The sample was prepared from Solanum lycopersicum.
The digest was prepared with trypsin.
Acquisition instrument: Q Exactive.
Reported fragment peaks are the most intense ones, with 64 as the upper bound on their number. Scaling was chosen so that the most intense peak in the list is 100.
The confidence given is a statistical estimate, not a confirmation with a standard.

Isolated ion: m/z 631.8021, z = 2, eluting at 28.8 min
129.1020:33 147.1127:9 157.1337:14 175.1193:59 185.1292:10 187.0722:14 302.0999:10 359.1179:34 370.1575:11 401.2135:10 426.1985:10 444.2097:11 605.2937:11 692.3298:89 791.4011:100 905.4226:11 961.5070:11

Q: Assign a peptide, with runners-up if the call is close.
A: DGEGIVSSQSQR [high, 99%]

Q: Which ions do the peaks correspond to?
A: 175.1193 is y1, 605.2937 is y5, 692.3298 is y6, 791.4011 is y7, 961.5070 is y9, 302.0999 is b3, 359.1179 is b4, 187.0722 is internal GE

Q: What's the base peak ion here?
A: m/z 791.4011: y7, the last 7 residues (VSSQSQR), charge 1+.